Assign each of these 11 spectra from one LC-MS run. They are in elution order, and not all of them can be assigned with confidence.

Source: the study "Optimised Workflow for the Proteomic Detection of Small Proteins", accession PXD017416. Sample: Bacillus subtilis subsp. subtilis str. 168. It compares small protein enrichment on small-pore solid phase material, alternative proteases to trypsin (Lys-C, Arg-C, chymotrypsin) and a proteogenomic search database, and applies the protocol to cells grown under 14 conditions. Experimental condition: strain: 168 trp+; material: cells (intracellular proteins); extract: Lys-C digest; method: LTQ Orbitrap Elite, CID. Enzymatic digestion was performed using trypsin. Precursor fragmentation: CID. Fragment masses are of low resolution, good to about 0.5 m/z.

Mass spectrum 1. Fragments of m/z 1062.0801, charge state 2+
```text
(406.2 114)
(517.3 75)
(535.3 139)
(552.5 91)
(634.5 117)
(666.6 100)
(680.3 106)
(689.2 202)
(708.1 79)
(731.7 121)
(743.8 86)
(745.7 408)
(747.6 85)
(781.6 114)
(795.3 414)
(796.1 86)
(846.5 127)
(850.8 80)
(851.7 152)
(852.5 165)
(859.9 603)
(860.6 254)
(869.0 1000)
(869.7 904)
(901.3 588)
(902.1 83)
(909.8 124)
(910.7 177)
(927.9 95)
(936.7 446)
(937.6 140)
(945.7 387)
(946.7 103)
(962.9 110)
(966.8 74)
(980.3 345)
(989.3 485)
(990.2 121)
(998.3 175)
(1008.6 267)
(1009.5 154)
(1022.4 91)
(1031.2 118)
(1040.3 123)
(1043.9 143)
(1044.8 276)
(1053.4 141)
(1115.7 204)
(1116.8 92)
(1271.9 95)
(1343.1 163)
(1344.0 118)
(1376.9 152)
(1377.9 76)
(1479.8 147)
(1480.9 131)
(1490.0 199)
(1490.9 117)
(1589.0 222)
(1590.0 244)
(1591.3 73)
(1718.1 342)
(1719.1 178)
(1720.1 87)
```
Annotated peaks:
m/z 406.2: y4
m/z 535.3: y5
m/z 634.5: y6
m/z 747.6: y7
m/z 846.5: y8
m/z 1115.7: y11
m/z 1271.9: y12
m/z 1343.1: y13
m/z 1479.8: y14
m/z 869.0: y17++
m/z 781.6: b8
m/z 852.5: b9
m/z 1008.6: b10
m/z 1376.9: b14
m/z 689.2: b14++
m/z 1490.0: b15
m/z 745.7: b15++
m/z 1589.0: b16
m/z 795.3: b16++
m/z 1718.1: b17
m/z 859.9: b17++
m/z 945.7: b19++
m/z 989.3: b20++
m/z 517.3: y5-H2O
m/z 1053.4: prec-H2O++
m/z 1009.5: b10 isotope
m/z 1116.8: y11 isotope
m/z 1344.0: y13 isotope
m/z 1377.9: b14 isotope
m/z 1480.9: y14 isotope
m/z 1490.9: b15 isotope
m/z 1590.0: b16 isotope
m/z 1719.1: b17 isotope
Proposed peptide: VTADSGIHARPATVLVQ[Deamidated]TASK - 98%

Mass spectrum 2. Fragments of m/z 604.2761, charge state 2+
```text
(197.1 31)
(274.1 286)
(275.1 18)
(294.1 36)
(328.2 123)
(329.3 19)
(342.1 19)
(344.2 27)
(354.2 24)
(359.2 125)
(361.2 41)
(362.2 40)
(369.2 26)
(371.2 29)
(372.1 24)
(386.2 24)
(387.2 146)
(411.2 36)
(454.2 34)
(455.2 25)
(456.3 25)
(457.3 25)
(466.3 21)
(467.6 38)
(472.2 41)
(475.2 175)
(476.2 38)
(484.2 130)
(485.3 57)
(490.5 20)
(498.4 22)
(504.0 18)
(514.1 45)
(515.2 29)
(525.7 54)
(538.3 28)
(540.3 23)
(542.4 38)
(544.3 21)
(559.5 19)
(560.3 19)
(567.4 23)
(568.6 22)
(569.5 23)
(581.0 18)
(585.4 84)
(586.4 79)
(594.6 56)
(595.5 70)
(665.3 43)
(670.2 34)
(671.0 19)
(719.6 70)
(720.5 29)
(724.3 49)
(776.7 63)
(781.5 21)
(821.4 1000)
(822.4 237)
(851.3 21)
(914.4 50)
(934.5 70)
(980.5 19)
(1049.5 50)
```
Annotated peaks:
m/z 294.1: y2
m/z 724.3: y6
m/z 821.4: y7
m/z 411.2: y7++
m/z 934.5: y8
m/z 1049.5: y9
m/z 274.1: b3
m/z 387.2: b4
m/z 484.2: b5
m/z 670.2: b7
m/z 914.4: b9
m/z 369.2: b4-H2O
m/z 466.3: b5-H2O
m/z 359.2: a4
m/z 485.3: b5 isotope
m/z 822.4: y7 isotope
Proposed peptide: TGN[Deamidated]LPADEDFK - 99%

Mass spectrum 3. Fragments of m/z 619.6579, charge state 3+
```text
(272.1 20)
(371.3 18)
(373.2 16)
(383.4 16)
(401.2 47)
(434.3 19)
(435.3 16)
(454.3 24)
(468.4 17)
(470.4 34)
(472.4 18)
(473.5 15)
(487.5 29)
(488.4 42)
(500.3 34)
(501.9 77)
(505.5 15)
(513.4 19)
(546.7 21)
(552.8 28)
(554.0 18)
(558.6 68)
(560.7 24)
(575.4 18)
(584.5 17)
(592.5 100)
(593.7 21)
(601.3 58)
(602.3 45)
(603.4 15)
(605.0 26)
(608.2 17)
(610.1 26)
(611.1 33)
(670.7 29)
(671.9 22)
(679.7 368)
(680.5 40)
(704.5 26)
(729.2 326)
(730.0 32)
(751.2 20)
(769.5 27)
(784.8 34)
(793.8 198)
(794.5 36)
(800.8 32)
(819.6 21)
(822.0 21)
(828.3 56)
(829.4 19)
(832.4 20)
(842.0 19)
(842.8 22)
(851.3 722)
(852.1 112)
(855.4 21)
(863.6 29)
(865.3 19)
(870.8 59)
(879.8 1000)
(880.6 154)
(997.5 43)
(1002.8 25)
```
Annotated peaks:
m/z 704.5: y5
m/z 832.4: y6
m/z 501.9: y8++
m/z 679.7: y11++
m/z 729.2: y12++
m/z 793.8: y13++
m/z 851.3: y14++
m/z 879.8: y15++
m/z 272.1: b3
m/z 401.2: b4
m/z 500.3: b5
m/z 855.4: b8
Proposed peptide: VGDEVEIIGLQEE[Carbamidomethyl]NKK - 40%; or VGDEVEIIGLQEENK[Carbamidomethyl]K - 20%; or VGDEVEIIGLQE[Carbamidomethyl]ENKK - 10%
The fragments leave the site open.

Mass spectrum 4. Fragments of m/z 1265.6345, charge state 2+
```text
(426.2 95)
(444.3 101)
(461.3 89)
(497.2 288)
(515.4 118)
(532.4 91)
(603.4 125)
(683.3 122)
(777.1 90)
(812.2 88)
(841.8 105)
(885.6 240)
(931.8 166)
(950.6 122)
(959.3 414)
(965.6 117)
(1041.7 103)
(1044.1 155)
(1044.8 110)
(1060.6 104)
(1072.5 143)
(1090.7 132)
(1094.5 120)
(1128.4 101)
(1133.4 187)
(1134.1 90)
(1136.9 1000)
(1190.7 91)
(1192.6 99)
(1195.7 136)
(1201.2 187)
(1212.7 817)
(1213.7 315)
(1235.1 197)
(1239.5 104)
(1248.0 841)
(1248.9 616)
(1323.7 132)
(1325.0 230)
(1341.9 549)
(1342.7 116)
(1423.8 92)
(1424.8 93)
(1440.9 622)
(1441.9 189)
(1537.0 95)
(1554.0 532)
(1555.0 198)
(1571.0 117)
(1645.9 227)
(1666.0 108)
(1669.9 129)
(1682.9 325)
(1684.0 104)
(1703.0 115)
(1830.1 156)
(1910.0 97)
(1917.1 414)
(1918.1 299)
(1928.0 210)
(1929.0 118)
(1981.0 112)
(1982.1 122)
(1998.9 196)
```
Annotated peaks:
m/z 461.3: y4
m/z 532.4: y5
m/z 603.4: y6
m/z 885.6: y9
m/z 1041.7: y10
m/z 1212.7: y12
m/z 1341.9: y13
m/z 1440.9: y14
m/z 1554.0: y15
m/z 1682.9: y16
m/z 1830.1: y17
m/z 1917.1: y18
m/z 959.3: y18++
m/z 1044.1: y20++
m/z 1136.9: y22++
m/z 1201.2: y23++
m/z 444.3: b4
m/z 515.4: b5
m/z 1090.7: b10
m/z 1645.9: b15
m/z 1703.0: b16
m/z 1928.0: b18
m/z 1195.7: y12-NH3
m/z 1423.8: y14-NH3
m/z 1537.0: y15-NH3
m/z 1666.0: y16-NH3
m/z 426.2: b4-H2O
m/z 1072.5: b10-H2O
m/z 1910.0: b18-H2O
m/z 1981.0: b19-H2O
m/z 1213.7: y12 isotope
m/z 1342.7: y13 isotope
m/z 1424.8: y14-NH3 isotope
m/z 1441.9: y14 isotope
m/z 1555.0: y15 isotope
m/z 1684.0: y16 isotope
m/z 1918.1: y18 isotope
m/z 1929.0: b18 isotope
Proposed peptide: EEGQAVSFEIVEGNRGPQAANVTK - 99%

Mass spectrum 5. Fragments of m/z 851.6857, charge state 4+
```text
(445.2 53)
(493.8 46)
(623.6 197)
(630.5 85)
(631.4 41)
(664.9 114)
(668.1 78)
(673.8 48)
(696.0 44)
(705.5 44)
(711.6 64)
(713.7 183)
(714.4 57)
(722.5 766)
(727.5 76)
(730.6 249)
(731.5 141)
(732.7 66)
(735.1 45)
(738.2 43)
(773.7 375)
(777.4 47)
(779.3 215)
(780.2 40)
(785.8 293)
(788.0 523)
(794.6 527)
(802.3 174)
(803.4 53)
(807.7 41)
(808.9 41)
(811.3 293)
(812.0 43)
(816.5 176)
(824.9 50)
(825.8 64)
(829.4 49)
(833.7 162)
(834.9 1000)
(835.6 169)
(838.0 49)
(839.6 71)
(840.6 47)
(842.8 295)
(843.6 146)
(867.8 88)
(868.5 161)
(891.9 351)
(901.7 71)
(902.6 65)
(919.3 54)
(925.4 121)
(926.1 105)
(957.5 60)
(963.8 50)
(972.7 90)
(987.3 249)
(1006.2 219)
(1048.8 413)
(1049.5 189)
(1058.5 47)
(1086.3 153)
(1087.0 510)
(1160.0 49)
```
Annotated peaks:
m/z 445.2: y4
m/z 630.5: y6
m/z 802.3: y8
m/z 972.7: y10
m/z 773.7: b22+++
m/z 811.3: b23+++
m/z 834.9: b24+++
m/z 891.9: b26+++
m/z 925.4: b27+++
m/z 1048.8: b31+++
m/z 1086.3: b32+++
m/z 714.4: y7-NH3
m/z 835.6: y17-H2O++
m/z 631.4: y6 isotope
m/z 803.4: y8 isotope
Proposed peptide: RAGYTAVISHRSGETEDSTIADIAVATNAGQIK at M+1 - 45%; or R[Deamidated]AGYTAVISHRSGETEDSTIADIAVATNAGQIK - 35%
Either deamidation, or the instrument picked a heavier isotope.

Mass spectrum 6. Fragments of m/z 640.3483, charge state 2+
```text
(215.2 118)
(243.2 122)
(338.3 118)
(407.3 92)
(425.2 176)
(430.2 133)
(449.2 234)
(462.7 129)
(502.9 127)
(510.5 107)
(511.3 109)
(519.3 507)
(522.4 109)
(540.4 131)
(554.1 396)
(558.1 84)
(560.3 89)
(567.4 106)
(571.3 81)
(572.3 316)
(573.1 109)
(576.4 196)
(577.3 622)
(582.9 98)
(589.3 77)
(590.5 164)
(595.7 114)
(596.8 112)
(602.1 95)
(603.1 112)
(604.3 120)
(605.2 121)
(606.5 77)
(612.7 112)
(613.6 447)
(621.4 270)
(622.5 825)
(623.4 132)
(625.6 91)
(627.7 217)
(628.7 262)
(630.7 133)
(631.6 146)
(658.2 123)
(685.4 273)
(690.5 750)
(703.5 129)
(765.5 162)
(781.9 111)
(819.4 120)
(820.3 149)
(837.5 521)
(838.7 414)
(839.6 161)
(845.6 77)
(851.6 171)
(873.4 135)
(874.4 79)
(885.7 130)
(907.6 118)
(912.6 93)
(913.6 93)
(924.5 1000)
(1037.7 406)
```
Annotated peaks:
m/z 449.2: y4
m/z 577.3: y5
m/z 690.5: y6
m/z 837.5: y7
m/z 924.5: y8
m/z 462.7: y8++
m/z 1037.7: y9
m/z 519.3: y9++
m/z 243.2: b2
m/z 590.5: b5
m/z 703.5: b6
m/z 560.3: y5-NH3
m/z 338.3: b3-H2O
m/z 425.2: b4-H2O
m/z 572.3: b5-H2O
m/z 685.4: b6-H2O
m/z 215.2: a2
m/z 631.6: prec-H2O++
Proposed peptide: EIISFIQNSTK - 99%

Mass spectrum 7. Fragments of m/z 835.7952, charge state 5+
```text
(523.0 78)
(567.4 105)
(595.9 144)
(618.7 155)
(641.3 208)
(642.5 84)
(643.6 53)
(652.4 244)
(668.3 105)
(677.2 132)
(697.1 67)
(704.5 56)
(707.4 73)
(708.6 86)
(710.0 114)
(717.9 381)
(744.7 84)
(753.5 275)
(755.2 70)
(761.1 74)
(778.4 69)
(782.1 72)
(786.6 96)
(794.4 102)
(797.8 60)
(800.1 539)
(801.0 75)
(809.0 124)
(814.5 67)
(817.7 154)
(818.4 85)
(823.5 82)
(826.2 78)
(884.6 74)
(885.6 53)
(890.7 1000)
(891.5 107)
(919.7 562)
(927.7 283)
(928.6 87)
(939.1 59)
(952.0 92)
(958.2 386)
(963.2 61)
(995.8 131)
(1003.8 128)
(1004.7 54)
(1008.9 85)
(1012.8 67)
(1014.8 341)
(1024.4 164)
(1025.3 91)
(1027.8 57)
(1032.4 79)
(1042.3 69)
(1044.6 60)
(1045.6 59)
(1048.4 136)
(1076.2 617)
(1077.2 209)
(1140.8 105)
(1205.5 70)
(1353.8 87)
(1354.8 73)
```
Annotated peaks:
m/z 778.4: y6
m/z 708.6: y12++
m/z 814.5: y14++
m/z 927.7: y16++
m/z 963.2: y17++
m/z 1027.8: y18++
m/z 1076.2: y19++
m/z 717.9: y19+++
m/z 1140.8: y20++
m/z 890.7: y23+++
m/z 919.7: y24+++
m/z 958.2: y25+++
m/z 995.8: y26+++
m/z 1014.8: y27+++
m/z 1048.4: y28+++
m/z 641.3: b6
m/z 1032.4: b9
m/z 567.4: b10++
m/z 595.9: b11++
m/z 710.0: b13++
m/z 753.5: b14++
m/z 1012.8: b18++
m/z 642.5: b6 isotope
Proposed peptide: ARNGEIPFFTGIDSPYEEPEAPELVLDSGQHDREAC[Carbamidomethyl]K at M+1 - 80%; or ARNGEIPFFTGIDSPYEEPEAPELVLDSGQ[Deamidated]HDREAC[Carbamidomethyl]K - 5%
Either deamidation, or the instrument picked a heavier isotope.

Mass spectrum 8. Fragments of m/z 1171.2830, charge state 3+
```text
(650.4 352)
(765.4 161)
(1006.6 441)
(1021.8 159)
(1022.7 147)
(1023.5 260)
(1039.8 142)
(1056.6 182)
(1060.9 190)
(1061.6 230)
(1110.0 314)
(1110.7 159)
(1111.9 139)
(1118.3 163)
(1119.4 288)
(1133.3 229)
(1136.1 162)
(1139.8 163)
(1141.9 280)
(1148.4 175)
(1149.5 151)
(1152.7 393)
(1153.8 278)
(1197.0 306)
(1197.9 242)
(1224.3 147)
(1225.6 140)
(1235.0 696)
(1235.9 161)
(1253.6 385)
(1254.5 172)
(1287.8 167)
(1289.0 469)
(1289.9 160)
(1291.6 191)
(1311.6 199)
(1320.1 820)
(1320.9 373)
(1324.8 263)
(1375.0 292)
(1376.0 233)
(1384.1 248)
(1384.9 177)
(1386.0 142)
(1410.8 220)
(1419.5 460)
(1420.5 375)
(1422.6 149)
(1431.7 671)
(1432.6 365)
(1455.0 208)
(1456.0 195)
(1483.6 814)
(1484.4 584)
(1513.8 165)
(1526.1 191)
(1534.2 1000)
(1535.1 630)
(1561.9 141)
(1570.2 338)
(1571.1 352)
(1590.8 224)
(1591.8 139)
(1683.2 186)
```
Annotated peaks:
m/z 650.4: y5
m/z 765.4: y6
m/z 1006.6: y9
m/z 1513.8: y14
m/z 1021.8: y19++
m/z 1235.0: y24++
m/z 1291.6: y25++
m/z 1320.1: y26++
m/z 1384.1: y27++
m/z 1419.5: y28++
m/z 1483.6: y30++
m/z 1534.2: y31++
m/z 1023.5: y31+++
m/z 1590.8: y32++
m/z 1110.0: y33+++
m/z 1197.0: b25++
m/z 1253.6: b26++
m/z 1324.8: b28++
m/z 1431.7: b30++
m/z 1570.2: b32++
Proposed peptide: IAFITGAAQGIGEAVARTLASQ[Deamidated]GAHIAAVDYNPEK - 85%

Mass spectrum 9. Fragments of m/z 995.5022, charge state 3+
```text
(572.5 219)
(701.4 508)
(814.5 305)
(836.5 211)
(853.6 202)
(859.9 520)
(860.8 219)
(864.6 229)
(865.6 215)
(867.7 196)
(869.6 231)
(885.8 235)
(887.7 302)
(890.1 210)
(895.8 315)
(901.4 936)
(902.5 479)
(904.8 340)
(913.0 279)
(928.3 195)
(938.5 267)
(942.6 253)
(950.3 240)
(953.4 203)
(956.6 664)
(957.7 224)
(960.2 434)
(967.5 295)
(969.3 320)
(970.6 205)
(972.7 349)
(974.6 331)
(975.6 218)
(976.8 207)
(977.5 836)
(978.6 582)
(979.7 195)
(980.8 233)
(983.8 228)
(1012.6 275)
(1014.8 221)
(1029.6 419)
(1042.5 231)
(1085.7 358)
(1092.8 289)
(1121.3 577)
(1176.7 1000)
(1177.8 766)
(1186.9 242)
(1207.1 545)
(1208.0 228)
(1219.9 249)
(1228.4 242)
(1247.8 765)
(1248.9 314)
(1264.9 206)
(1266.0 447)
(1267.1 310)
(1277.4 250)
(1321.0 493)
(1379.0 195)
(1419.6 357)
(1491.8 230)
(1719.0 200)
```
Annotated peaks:
m/z 572.5: y4
m/z 701.4: y5
m/z 814.5: y6
m/z 901.4: y7
m/z 1029.6: y8
m/z 1176.7: y9
m/z 1247.8: y10
m/z 1491.8: y12
m/z 956.6: b9
m/z 1379.0: b13
m/z 869.6: b16++
m/z 1042.5: b19++
m/z 1207.1: b22++
m/z 1264.9: b23++
m/z 1012.6: y8-NH3
m/z 1219.9: y21-H2O++
m/z 938.5: b9-H2O
m/z 1419.6: b25++ or y25-H2O++
m/z 902.5: y7 isotope
m/z 957.7: b9 isotope
m/z 1177.8: y9 isotope
m/z 1248.9: y10 isotope
Proposed peptide: ETIANTLGRPLVLN[Deamidated]DEAFQSIEDYFK - 65%; or ETIAN[Deamidated]TLGRPLVLNDEAFQSIEDYFK - 15%
The fragments leave the site open.

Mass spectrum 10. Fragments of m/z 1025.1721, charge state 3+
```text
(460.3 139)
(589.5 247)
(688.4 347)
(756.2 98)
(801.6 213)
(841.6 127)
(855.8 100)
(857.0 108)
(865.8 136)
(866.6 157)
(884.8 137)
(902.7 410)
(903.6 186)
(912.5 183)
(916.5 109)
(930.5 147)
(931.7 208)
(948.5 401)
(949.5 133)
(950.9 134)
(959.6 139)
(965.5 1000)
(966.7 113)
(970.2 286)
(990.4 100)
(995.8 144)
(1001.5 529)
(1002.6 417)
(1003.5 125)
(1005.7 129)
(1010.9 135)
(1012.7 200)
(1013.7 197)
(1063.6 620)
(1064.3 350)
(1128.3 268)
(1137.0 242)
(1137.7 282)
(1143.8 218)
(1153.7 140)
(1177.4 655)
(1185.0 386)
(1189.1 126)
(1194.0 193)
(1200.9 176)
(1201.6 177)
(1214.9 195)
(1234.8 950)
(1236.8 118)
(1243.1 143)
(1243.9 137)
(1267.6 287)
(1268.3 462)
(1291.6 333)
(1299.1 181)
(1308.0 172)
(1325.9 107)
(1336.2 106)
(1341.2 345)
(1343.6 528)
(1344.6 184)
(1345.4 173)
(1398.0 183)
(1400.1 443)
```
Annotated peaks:
m/z 460.3: y4
m/z 589.5: y5
m/z 688.4: y6
m/z 902.7: y8
m/z 1143.8: y10
m/z 1214.9: y11
m/z 1063.6: y20++
m/z 948.5: b10
m/z 1400.1: b28++
m/z 1012.7: y9-H2O
m/z 1001.5: b11-H2O
m/z 930.5: b19++ or b10-H2O
m/z 1128.3: b23-H2O++ or y21-H2O++
m/z 1194.0: b24++ or y23++
m/z 1325.9: y12-H2O or b14-H2O
m/z 903.6: y8 isotope
m/z 949.5: b10 isotope
m/z 1002.6: b11-H2O isotope
Proposed peptide: NTAVGDEGGFAPNLGSNEEALQTIVEAIEK - 90%

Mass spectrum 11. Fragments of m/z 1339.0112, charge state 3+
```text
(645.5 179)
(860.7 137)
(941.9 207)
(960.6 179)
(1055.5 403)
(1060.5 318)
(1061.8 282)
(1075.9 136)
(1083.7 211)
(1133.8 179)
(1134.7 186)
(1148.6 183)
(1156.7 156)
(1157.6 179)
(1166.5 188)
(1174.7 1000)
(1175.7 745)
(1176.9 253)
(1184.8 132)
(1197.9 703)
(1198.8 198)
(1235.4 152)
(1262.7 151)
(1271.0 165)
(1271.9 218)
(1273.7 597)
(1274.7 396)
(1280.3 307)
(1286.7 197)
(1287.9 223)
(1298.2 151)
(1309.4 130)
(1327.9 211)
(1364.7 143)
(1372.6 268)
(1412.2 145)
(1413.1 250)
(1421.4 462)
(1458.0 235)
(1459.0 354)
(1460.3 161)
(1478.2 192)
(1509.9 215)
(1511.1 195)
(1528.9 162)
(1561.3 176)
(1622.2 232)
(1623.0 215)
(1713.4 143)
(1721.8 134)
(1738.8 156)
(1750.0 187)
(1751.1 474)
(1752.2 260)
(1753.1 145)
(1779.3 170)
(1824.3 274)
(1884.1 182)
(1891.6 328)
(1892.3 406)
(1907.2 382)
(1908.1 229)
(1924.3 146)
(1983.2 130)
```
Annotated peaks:
m/z 645.5: y6
m/z 1060.5: y10
m/z 1174.7: y11
m/z 1273.7: y12
m/z 1458.0: y14
m/z 1750.0: y16
m/z 1511.1: y27++
m/z 1738.8: y32++
m/z 1824.3: y35++
m/z 1509.9: b16
m/z 941.9: b19++
m/z 1055.5: b21++
m/z 1133.8: b23++
m/z 1421.4: b28++
m/z 1478.2: b29++
m/z 1528.9: b30++
m/z 1622.2: b32++
m/z 1721.8: b34++
m/z 1891.6: b37++
m/z 1156.7: y11-H2O
m/z 1157.6: y11-NH3
m/z 1175.7: y11 isotope
m/z 1274.7: y12 isotope
Proposed peptide: VIGVGGGGNNAVNRMIEN[Deamidated]EVQGVEYIAVNTDAQALNLSK - 20%; or VIGVGGGGN[Deamidated]NAVNRMIENEVQGVEYIAVNTDAQALNLSK - 20%; or VIGVGGGGNN[Deamidated]AVNRMIENEVQGVEYIAVNTDAQALNLSK - 20%; or VIGVGGGGNNAVN[Deamidated]RMIENEVQGVEYIAVNTDAQALNLSK - 10%
The fragments leave the site open.